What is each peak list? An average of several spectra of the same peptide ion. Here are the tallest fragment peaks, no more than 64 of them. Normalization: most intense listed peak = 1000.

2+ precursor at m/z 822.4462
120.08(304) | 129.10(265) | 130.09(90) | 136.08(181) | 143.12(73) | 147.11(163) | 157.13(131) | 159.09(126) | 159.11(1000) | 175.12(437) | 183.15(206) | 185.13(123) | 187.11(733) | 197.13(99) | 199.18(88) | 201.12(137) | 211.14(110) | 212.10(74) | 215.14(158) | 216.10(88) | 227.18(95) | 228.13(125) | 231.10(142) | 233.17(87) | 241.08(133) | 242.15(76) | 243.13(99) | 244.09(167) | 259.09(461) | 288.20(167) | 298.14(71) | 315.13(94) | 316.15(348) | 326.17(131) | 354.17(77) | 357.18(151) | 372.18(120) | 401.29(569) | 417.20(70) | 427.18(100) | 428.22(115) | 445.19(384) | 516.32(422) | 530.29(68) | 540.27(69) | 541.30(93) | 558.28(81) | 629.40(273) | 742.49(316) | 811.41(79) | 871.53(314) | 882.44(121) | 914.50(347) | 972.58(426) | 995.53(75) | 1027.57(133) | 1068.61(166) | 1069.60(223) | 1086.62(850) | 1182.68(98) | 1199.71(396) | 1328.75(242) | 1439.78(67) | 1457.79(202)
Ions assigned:
175.12  y(1)
288.20  y(2)
401.29  y(3)
516.32  y(4)
629.40  y(5)
742.49  y(6)
871.53  y(7)
972.58  y(8)
1086.62  y(9)
1199.71  y(10)
1328.75  y(11)
1457.79  y(12)
187.11  b(2)
316.15  b(3)
445.19  b(4)
558.28  b(5)
1068.61  y(9)-H2O
1069.60  y(9)-NH3
1182.68  y(10)-NH3
1439.78  y(12)-H2O
298.14  b(3)-H2O
427.18  b(4)-H2O
540.27  b(5)-H2O
159.11  a(2)
417.20  a(4)
530.29  a(5)
199.18  internal LL-CO
215.14  internal EL-CO
216.10  internal NT
227.18  internal LL
228.13  internal LN
231.10  internal TE
241.08  internal EE-H2O
243.13  internal EL
259.09  internal EE
354.17  internal EEL-H2O
357.18  internal ELN
372.18  internal EEL
Ranking:
  SVEELNTELLN(deam)LLR, probability 0.99
Mods: deamidation on N11; Elemental formula: C71H122N18O26; Monoisotopic mass: 1642.8778 Da; Share of listed intensity explained: 73%; Order taken from the database: S1-V2

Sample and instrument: Organism of origin: Escherichia coli. Frag. method: HCD.